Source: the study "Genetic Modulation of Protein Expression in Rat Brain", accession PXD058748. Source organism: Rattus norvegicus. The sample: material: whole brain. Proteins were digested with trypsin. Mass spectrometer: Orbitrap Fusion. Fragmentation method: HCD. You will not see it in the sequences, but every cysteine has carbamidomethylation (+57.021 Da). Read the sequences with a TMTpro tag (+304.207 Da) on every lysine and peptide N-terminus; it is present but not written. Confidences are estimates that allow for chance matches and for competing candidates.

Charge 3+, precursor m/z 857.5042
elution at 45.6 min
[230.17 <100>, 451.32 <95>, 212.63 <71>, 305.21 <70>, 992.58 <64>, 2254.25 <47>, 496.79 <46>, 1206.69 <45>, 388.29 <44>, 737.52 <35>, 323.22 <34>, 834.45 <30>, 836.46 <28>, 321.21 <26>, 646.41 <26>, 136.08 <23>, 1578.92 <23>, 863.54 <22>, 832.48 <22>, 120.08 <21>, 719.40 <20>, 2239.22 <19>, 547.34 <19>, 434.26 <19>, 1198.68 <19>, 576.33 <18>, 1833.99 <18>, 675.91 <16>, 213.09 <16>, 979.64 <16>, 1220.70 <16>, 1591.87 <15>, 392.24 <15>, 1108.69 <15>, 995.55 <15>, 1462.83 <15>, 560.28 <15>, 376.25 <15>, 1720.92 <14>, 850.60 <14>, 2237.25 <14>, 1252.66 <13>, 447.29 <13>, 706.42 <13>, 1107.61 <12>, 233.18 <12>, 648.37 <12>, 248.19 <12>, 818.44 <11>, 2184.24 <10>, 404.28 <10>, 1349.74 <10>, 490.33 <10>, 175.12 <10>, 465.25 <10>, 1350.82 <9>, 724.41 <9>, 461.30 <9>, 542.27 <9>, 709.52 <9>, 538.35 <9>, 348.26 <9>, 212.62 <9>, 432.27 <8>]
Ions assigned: whole tag (305.21) | y4++ (432.27) | y1+ (451.32) | b3++ (490.33) | y5++ (496.79) | internal-EQQR (542.27) | b6++ (675.91) | a1+ (709.52) | b1+ (737.52) | b2+ (850.60) | y4+ (863.54) | b3+ (979.64) | y5+ (992.58) | y6+ (1107.61) | b4+ (1108.69) | y7+ (1220.70) | y8+ (1349.74) | b6+ (1350.82) | y9+ (1462.83) | b8+ (1578.92) | y10+ (1591.87) | y11+ (1720.92) | y12+ (1833.99)
Top candidate: KLEELELDEQQRK (prob. 99%)
Bonds covered: 10 of 12
Protein match: Dual specificity mitogen-activated protein kinase kinase 1 (Map2k1, Q01986)
Order not fixed by the main ion series: Q10-R12